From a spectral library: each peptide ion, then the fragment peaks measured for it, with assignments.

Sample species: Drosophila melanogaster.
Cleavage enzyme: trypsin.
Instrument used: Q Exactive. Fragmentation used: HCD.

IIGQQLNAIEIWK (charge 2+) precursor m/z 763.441
mz:101.071 int:30 "immonium Q"
mz:102.055 int:19 "immonium E"
mz:110.072 int:41
mz:120.081 int:54
mz:129.066 int:9
mz:129.102 int:62 "y1-H2O"
mz:130.065 int:10
mz:130.086 int:25 "y1-NH3"
mz:136.076 int:59
mz:147.113 int:38 "y1"
mz:155.081 int:9
mz:159.092 int:42 "immonium W"
mz:167.081 int:11
mz:169.097 int:20
mz:173.128 int:19
mz:175.119 int:39
mz:183.149 int:10
mz:185.092 int:10
mz:185.165 int:11
mz:186.087 int:18
mz:187.108 int:31
mz:187.144 int:12
mz:199.180 int:100 "a2"
mz:201.123 int:22
mz:211.144 int:11
mz:212.103 int:13
mz:214.118 int:18
mz:215.102 int:55
mz:215.138 int:13
mz:216.097 int:13
mz:226.083 int:9
mz:227.175 int:35 "b2"
mz:229.117 int:14
mz:244.093 int:27
mz:244.166 int:12
mz:298.112 int:15
mz:299.171 int:13 "IGQ internal"
mz:314.140 int:11
mz:333.191 int:30 "y2"
mz:343.161 int:13
mz:409.219 int:50
mz:410.217 int:11
mz:427.229 int:10 "IGQQ internal"
mz:428.213 int:16 "NAIE internal"
mz:446.276 int:12 "y3"
mz:458.185 int:13
mz:524.243 int:20
mz:575.319 int:19 "y4"
mz:613.332 int:39 "y10-NH3^2"
mz:619.329 int:13
mz:671.314 int:29
mz:688.408 int:11 "y5"
mz:784.400 int:57
mz:873.484 int:20 "y7"
mz:899.427 int:50
mz:941.459 int:10
mz:970.462 int:75
mz:986.575 int:13 "y8"
mz:1099.501 int:30
mz:1114.633 int:10 "y9"
mz:1196.522 int:13
mz:1213.549 int:41
mz:1299.714 int:18 "y11"
mz:1313.620 int:15
Confidence: 0.99

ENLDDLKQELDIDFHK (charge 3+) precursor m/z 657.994
mz:101.071 int:23 "immonium Q"
mz:102.055 int:42 "a1"
mz:110.071 int:77 "immonium H"
mz:120.081 int:53 "immonium F"
mz:129.066 int:9
mz:129.102 int:100 "y1-H2O"
mz:130.086 int:18 "y1-NH3"
mz:131.081 int:9
mz:132.102 int:15
mz:136.075 int:91
mz:147.112 int:28 "y1"
mz:156.076 int:11
mz:159.076 int:13
mz:159.091 int:12
mz:159.112 int:12
mz:169.097 int:14
mz:173.128 int:60
mz:175.119 int:15
mz:181.060 int:14
mz:183.112 int:11
mz:183.148 int:11
mz:187.144 int:10
mz:198.087 int:9
mz:199.071 int:16
mz:199.180 int:11
mz:200.139 int:12
mz:201.123 int:58
mz:209.056 int:8
mz:211.143 int:9
mz:215.138 int:12
mz:216.097 int:12 "a2"
mz:226.082 int:40 "b2-H2O"
mz:227.175 int:12
mz:228.134 int:10
mz:229.118 int:31
mz:231.170 int:17
mz:242.185 int:9
mz:244.092 int:33 "b2"
mz:266.161 int:21 "y2-H2O"
mz:272.171 int:13
mz:284.171 int:33 "y2"
mz:285.134 int:17
mz:294.144 int:14
mz:311.171 int:13
mz:339.166 int:17 "b3-H2O"
mz:344.145 int:28 "LDD internal"
mz:391.159 int:9
mz:398.719 int:10
mz:431.239 int:31 "y3"
mz:546.264 int:24 "y4"
mz:569.212 int:15
mz:637.344 int:9
mz:769.385 int:10
mz:774.373 int:36 "y6"
mz:884.423 int:11
mz:887.462 int:16 "y7"
mz:898.440 int:12
mz:916.451 int:16
mz:975.497 int:9
mz:1016.505 int:13 "y8"
mz:1067.502 int:9 "b9-H2O"
mz:1084.539 int:32
mz:1127.538 int:14 "y9-NH3"
mz:1144.560 int:13 "y9"
Confidence: 0.99